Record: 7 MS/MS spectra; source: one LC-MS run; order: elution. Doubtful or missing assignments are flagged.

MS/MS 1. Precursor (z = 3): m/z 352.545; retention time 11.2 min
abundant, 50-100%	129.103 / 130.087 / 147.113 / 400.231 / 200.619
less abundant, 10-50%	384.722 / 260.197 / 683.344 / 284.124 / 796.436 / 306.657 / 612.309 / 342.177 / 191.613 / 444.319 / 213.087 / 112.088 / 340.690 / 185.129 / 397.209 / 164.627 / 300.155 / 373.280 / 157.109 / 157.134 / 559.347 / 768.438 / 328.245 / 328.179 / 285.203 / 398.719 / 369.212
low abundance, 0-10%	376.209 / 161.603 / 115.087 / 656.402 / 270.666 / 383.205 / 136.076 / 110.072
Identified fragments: [(147.11, "y1 +K"), (260.20, "y2 +L"), (373.28, "y3 +L"), (444.32, "y4 +A"), (559.35, "y5 +D"), (656.40, "y6 +P"), (285.20, "b2 +RK"), (400.23, "b3 +D"), (200.62, "b3²⁺"), (612.31, "b5 +PD"), (306.66, "b5²⁺"), (683.34, "b6 +A"), (342.18, "b6²⁺"), (796.44, "b7 +L"), (398.72, "b7²⁺"), (129.10, "y1-H2O"), (130.09, "y1-NH3"), (383.21, "b3-NH3"), (191.61, "b3-H2O²⁺"), (768.44, "a7"), (157.13, "int. AL-CO"), (185.13, "int. AL"), (213.09, "int. DP"), (284.12, "int. PDA"), (300.16, "int. DAL"), (397.21, "int. PDAL"), (112.09, "imm R-NH3")]
Rank 1: RKDPDALLK, 99%

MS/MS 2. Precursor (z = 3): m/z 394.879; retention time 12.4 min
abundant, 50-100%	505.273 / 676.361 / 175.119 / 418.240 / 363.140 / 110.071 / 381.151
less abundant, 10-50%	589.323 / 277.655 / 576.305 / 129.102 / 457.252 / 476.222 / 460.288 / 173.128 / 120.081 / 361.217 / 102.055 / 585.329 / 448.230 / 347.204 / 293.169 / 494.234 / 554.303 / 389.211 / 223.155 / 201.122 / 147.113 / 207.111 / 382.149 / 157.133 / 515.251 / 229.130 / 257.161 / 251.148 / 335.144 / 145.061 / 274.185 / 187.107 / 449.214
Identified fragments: [(175.12, "y1 +R"), (274.19, "y2 +V"), (361.22, "y3 +S"), (418.24, "y4 +G"), (505.27, "y5 +S"), (576.31, "y6 +A"), (381.15, "b3 +ENH"), (494.23, "b4 +I"), (257.16, "y2-NH3"), (363.14, "b3-H2O"), (476.22, "b4-H2O"), (102.06, "a1"), (145.06, "int. SG"), (187.11, "int. SV"), (223.16, "int. HI-CO"), (251.15, "int. HI"), (110.07, "imm H")]
Rank 1: ENHILASGSVR, 99%

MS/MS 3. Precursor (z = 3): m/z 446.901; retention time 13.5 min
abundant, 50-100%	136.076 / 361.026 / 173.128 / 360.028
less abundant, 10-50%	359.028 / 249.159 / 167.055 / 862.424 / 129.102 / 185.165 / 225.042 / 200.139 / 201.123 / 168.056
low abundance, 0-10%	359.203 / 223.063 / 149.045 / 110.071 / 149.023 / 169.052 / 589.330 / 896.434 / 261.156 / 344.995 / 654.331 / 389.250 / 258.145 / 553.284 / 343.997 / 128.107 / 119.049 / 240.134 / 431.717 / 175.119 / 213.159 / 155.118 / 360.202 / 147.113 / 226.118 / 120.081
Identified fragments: [(147.11, "y1 +K"), (261.16, "y2 +N"), (389.25, "y3 +K"), (589.33, "y5 +AE"), (862.42, "y8 +GSE"), (431.72, "y8²⁺"), (129.10, "y1-H2O"), (249.16, "a2"), (240.13, "int. SIG-H2O"), (258.15, "int. SIG"), (136.08, "imm Y")]
Rank 1: YISIGSEAEKNK, 90%

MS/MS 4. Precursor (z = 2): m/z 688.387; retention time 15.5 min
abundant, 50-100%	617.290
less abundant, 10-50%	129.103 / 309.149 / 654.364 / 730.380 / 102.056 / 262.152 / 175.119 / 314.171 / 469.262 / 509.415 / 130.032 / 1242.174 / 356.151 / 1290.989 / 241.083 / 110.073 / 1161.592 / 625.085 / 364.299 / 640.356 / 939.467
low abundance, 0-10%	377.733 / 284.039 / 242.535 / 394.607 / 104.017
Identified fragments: none made
Rank 1: no peptide assigned

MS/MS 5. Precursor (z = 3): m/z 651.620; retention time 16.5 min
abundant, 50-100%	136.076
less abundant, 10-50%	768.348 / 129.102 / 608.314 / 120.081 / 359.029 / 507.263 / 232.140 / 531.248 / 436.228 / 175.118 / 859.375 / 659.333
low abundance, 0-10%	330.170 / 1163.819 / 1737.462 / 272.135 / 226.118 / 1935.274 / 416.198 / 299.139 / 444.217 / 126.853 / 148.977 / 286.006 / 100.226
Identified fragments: [(175.12, "y1 +R"), (436.23, "y3 +FN"), (507.26, "y4 +A"), (608.31, "y5 +T"), (768.35, "y6 +C[+57.0215]"), (859.38, "b8"), (272.14, "y2-NH3"), (120.08, "imm F"), (136.08, "imm Y")]
Rank 1: ASKEQEGEYYC[+57.0215]TAFNR, 90%

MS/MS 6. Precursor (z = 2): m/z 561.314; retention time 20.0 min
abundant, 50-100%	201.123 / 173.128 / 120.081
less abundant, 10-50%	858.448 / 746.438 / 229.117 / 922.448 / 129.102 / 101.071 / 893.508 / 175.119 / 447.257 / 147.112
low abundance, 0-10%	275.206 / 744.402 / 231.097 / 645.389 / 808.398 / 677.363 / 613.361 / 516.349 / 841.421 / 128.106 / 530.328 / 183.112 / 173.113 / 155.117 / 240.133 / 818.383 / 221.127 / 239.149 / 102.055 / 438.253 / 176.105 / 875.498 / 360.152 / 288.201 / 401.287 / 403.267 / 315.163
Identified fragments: [(147.11, "y1 +K"), (275.21, "y2 +K"), (403.27, "y3 +Q"), (516.35, "y4 +L"), (645.39, "y5 +E"), (746.44, "y6 +T"), (893.51, "y7 +F"), (447.26, "y7²⁺"), (229.12, "b2 +DL"), (129.10, "y1-H2O"), (875.50, "y7-H2O"), (438.25, "y7-H2O²⁺"), (201.12, "a2"), (231.10, "int. TE"), (101.07, "imm Q"), (102.06, "imm E"), (120.08, "imm F")]
Rank 1: DLFTELQKK, 99%

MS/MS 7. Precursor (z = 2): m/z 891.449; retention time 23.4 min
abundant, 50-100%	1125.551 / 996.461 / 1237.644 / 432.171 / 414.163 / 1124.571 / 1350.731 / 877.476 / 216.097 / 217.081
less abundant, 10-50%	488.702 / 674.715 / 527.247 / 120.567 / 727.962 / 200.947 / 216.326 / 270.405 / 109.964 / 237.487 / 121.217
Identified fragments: [(996.46, "y8"), (1124.57, "y9 +K"), (1237.64, "y10 +L"), (1350.73, "y11 +I"), (217.08, "b2 +TD"), (432.17, "b4 +SQ"), (414.16, "b4-H2O"), (527.25, "b5-H2O"), (216.10, "int. SQ")]
Rank 1: TDSQILKELEESSFR, 90%

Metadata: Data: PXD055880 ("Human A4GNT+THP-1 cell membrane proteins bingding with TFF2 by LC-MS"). The sample is from Homo sapiens. The study sought membrane proteins of THP-1 cells that bind TFF2, comparing control cells with cells expressing A4GNT. Cells were incubated with Flag-tagged TFF2, and bound proteins were pulled down with Flag beads and separated by SDS-PAGE. A differential silver-stained band was excised and identified by LC-MS. Conditions of this sample: strain: THP-1; treatment: pull-down with TFF2-3xFlag bait; extract: Flag co-immunoprecipitation, excised SDS-PAGE band. The protein sample was treated with trypsin for digestion. Spectra were recorded on Q Exactive HF using HCD fragmentation.